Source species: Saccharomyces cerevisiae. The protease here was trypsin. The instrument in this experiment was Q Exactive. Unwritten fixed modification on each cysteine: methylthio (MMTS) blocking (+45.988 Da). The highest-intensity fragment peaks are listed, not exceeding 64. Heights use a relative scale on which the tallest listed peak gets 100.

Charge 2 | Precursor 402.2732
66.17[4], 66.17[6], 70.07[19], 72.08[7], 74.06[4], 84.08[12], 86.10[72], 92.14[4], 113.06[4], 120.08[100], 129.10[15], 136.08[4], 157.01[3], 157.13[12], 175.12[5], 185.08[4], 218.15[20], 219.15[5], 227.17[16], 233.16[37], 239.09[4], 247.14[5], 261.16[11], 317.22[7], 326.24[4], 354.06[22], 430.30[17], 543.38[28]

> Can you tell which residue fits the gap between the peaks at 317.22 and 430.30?
Gap 113.08: leucine or isoleucine (L/I), residue mass 113.08.

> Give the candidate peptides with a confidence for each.
FLLLVAK, probability 98%

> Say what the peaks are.
72.08 is V immonium; 84.08 is K-NH3 immonium; 86.10 is L/I immonium; 120.08 is F immonium; 129.10 is y1-H2O; 218.15 is y2; 227.17 is internal LL; 233.16 is a2; 261.16 is b2; 317.22 is y3; 326.24 is internal LLV; 430.30 is y4; 543.38 is y5

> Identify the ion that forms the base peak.
Identity of m/z 120.08: F immonium - the immonium ion of phenylalanine.

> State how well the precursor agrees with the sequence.
With a calculated m/z of 402.2731, the error comes to +0.2 ppm.